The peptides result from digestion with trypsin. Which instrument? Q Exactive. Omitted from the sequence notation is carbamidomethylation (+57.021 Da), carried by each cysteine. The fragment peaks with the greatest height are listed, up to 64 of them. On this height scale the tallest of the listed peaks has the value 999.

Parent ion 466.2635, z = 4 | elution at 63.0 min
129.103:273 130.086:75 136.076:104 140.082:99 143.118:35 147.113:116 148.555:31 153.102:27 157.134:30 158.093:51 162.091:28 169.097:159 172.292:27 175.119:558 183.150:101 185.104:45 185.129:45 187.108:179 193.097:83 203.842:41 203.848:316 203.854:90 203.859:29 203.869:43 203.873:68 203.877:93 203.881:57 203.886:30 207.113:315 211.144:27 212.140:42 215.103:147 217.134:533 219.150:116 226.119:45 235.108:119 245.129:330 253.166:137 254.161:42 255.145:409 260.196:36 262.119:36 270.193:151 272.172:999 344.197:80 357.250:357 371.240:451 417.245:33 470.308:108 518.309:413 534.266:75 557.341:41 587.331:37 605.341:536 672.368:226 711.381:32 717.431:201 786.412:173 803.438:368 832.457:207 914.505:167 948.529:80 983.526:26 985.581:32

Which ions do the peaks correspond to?
175.119 y1 | 272.172 y2 | 371.240 y3 | 518.309 y4 | 605.341 y5 | 948.529 y8 | 270.193 b2 | 470.308 b4 | 557.341 b5 | 672.368 b6 | 786.412 b7 | 914.505 b8 | 158.093 y1-NH3 | 254.161 y2-H2O | 255.145 y2-NH3 | 587.331 y5-H2O | 344.197 y6-NH3 2+ | 253.166 b2-NH3 | 169.097 internal VS-H2O | 187.108 internal VS | 207.113 internal SF-CO | 217.134 internal PF-CO | 235.108 internal SF | 245.129 internal PF

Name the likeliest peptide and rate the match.
LRVTSDNKPFVSFVPR
Reliability: secure

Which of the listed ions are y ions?
y1, y2, y3, y4, y5 and y8.

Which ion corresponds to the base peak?
Identity of m/z 272.172: y2 - the last 2 residues (PR), charge 1+.

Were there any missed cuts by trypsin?
Missed after R2; count 1.

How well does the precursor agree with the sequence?
The computed m/z is 466.2625; the error is therefore +2.1 ppm.